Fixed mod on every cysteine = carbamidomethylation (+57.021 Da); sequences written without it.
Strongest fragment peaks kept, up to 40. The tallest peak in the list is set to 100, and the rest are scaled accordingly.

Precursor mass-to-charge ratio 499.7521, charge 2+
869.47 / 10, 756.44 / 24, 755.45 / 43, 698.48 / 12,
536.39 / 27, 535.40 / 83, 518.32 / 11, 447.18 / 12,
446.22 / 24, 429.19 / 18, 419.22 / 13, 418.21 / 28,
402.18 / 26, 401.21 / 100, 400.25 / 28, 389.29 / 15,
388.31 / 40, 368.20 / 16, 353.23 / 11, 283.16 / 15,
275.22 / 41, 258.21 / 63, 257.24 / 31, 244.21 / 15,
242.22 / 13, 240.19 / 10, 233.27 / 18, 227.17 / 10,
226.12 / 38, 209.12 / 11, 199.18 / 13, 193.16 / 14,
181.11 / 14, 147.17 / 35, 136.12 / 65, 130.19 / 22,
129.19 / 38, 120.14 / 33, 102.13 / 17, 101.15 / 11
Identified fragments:
- y(1), 147.17
- y(2), 275.22
- y(3), 388.31
- y(4), 535.40
- y(5), 698.48
- y(6), 755.45
- y(7), 869.47
- b(2), 244.21
- y(1)-H2O, 129.19
- y(2)-H2O, 257.24
- y(2)-NH3, 258.21
- y(4)-NH3, 518.32
- b(2)-H2O, 226.12
- b(3)-H2O, 283.16
- b(4)-H2O, 446.22
- a(1), 102.13
- immonium F, 120.14
- immonium Y, 136.12
- y(4) 13C, 536.39
- y(6) 13C, 756.44
Peptide candidates:
  ENGYFIQK 0.99
Modifications: none
Calculated mass: 997.4869 Da
Error: +2.8 ppm
Share of listed intensity explained: 62%
Bond coverage: 7 of 7
Protein: DUF2024 domain-containing protein (Nmar_1229, A9A1E6)
Position in protein: 73-80
Organism: Nitrosopumilus maritimus
Neutral mass: 997.490 Da
Residues the ladder does not order: none

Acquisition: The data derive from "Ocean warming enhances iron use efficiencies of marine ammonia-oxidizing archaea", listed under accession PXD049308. Sample from Nitrosopumilus maritimus SCM1. Recorded for this sample: strain: SCM1; material: whole cells; medium: trace metal clean medium with 1 mM ammonia. The proteins were cleaved with trypsin. Recorded on Orbitrap Fusion. Fragment tolerance: 0.5 m/z.